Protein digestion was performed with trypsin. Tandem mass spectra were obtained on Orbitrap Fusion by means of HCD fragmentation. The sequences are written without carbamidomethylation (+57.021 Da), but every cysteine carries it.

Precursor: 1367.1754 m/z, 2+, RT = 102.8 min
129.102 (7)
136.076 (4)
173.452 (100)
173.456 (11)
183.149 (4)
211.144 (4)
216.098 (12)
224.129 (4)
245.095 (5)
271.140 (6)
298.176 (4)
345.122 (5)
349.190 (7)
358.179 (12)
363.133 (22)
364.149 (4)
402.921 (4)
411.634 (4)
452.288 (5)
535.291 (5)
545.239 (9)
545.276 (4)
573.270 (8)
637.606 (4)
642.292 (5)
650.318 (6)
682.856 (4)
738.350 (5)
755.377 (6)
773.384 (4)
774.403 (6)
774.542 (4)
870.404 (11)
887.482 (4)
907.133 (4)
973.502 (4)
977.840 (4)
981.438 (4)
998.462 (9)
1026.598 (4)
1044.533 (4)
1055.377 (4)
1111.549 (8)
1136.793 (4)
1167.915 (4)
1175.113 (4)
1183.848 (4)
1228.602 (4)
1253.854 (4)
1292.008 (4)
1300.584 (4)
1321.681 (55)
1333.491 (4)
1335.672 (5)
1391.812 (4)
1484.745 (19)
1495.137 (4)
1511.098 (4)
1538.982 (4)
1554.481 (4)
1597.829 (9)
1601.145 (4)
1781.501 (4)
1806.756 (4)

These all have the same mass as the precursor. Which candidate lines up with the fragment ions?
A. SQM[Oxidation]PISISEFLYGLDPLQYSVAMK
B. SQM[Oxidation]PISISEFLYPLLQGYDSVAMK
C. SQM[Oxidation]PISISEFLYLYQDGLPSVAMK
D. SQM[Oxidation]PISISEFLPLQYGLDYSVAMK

Option: B; peptide: SQM[Oxidation]PISISEFLYPLLQGYDSVAMK. Matched fragment ions of the b and y series: 9 for A, 13 for B, 9 for C and 8 for D.

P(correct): 99%
Fragment annotation: 1321.681 (y12+) | 363.133 (b3+) | 1484.745 (y13+) | 216.098 (b2+) | 358.179 (int M[Oxidation]PI) | 870.404 (y8+) | 1597.829 (y14+) | 998.462 (y9+) | 1111.549 (y10+) | 573.270 (b5+) | 349.190 (y3+) | 129.102 (y1-H2O+) | 755.377 (b7-H2O+) | 650.318 (y6+) | 535.291 (y5+) | 642.292 (b6-H2O+) | 452.288 (int PLLQ) | 345.122 (b3-H2O+) | 136.076 (imm(Y)) | 298.176 (int PIS) | 545.276 (a5+) | 773.384 (b7+) | 364.149 (int SEF) | 981.438 (y9-NH3+)